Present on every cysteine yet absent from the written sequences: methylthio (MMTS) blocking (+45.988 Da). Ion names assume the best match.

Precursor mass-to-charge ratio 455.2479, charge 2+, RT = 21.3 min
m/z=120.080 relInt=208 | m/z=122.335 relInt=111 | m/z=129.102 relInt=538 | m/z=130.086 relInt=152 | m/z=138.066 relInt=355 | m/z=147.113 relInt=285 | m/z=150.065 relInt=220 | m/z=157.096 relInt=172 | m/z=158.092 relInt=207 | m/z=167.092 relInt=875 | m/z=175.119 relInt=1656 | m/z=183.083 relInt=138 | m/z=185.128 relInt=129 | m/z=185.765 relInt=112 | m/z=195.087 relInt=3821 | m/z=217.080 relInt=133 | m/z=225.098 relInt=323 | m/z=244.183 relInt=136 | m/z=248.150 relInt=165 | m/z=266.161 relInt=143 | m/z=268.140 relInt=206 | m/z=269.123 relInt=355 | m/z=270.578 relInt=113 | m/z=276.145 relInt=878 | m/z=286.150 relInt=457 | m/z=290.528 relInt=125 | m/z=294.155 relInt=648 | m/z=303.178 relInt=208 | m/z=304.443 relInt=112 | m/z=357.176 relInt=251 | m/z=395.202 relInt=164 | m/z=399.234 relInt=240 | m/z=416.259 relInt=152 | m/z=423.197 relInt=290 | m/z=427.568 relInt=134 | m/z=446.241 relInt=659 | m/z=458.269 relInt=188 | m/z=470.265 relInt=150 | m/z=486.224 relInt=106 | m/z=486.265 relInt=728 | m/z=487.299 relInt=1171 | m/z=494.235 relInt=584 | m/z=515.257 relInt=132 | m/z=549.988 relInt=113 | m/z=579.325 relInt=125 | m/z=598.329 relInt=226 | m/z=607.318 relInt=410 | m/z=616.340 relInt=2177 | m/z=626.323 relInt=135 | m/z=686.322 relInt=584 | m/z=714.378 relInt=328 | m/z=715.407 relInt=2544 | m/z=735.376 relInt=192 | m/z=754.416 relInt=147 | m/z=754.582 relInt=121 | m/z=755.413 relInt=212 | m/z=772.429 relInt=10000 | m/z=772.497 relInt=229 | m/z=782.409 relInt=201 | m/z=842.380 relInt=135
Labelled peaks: 772.43 y7, 195.09 b2, 715.41 y6, 616.34 y5, 175.12 y1, 487.30 y4, 276.15 b3-H2O, 167.09 a2, 446.24 precursor-H2O²⁺, 294.16 b3, 494.24 b5, 129.10 int(GV-CO), 286.15 y2-NH3, 607.32 b6, 423.20 b4, 357.18 int(GVEA), 399.23 y3-NH3, 598.33 y5-H2O, 303.18 y2, 158.09 y1-NH3, 735.38 b7, 157.10 int(GV), 395.20 a4, 416.26 y3, 754.42 y7-H2O, 266.16 a3, 185.13 int(AL), 579.33 a6
Best hit: HGVEALQR - 0.99
Modified residues: none
Chemical formula: C38H64N14O12
Calculated mass: 908.4828 Da
Mass error: -1.7 ppm
Explained intensity: 81%
Bonds covered: 7 of 7
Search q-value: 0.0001
Species: Marchantia polymorpha
Observed mass: 908.481 Da
Residues the ladder does not order: none

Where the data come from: In terms of species, the sample is from Marchantia polymorpha. The proteins were cleaved with trypsin. MS/MS on Orbitrap Exploris 480, fragmentation by HCD.